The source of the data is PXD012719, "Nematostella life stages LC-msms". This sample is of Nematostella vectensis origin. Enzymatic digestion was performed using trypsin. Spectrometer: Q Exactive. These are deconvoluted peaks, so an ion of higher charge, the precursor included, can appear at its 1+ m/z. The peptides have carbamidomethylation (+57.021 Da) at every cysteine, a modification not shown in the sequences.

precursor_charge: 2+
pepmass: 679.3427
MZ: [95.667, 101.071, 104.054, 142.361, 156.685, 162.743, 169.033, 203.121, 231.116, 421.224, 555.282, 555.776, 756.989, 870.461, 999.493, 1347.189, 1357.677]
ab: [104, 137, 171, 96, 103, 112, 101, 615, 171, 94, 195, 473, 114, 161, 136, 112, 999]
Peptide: MVQESEEHLKK, probable
Modified residues: none
Chemical formula: C57H96N16O20S
Share of listed intensity explained: 79%
Bond coverage: 3 of 10
Protein's organism: Nematostella vectensis
Precursor neutral mass: 1356.671 Da
Order not fixed by the main ion series: M1-V2, S5-K11
Matched peaks:
101.07	Q immonium
104.05	M immonium
203.12	a2+
231.12	b2+
555.28	y9-H2O++
555.78	y9-NH3++
870.46	y7+
999.49	y8+
1357.68	precursor+